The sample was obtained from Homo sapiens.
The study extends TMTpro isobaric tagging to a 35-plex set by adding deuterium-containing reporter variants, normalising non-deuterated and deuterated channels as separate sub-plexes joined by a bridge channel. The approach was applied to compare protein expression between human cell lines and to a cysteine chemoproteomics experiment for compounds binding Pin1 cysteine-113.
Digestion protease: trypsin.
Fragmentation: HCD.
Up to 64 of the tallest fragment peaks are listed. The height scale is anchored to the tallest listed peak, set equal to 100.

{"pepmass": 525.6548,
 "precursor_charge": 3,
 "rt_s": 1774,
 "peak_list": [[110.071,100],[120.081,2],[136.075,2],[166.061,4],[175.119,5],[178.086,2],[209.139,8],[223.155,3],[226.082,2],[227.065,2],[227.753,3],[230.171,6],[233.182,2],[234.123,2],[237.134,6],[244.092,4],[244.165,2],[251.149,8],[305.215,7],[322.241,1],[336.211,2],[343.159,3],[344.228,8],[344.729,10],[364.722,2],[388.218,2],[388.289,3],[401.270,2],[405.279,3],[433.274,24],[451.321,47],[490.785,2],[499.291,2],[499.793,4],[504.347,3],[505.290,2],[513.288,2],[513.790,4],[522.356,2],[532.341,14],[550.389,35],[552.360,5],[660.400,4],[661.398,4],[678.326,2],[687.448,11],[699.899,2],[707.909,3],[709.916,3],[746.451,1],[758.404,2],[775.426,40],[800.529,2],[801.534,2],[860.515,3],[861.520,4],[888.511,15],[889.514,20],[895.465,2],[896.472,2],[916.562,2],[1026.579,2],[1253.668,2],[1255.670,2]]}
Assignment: (tmtpro)-QVQDLHVK(tmtpro) - confident
Calculated mass: 1573.9437 Da
Mass error: -0.7 ppm
Matched intensity: 73%
Cleavages seen: 7 of 7
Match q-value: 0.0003
Interpreted peaks: 110.071: imm. H, 209.139: internal HV-28, 223.155: internal LH-28, 237.134: internal HV, 244.092: internal QD, 251.149: internal LH, 305.215: whole tag, 343.159: internal VQD, 344.228: y(3)^2+, 405.279: a(1), 433.274: b(1), 451.321: y(1), 504.347: a(2), 513.288: b(6)^2+, 532.341: b(2), 550.389: y(2), 660.400: b(3), 687.448: y(3), 758.404: b(4)-17, 775.426: b(4), 800.529: y(4), 860.515: a(5), 888.511: b(5)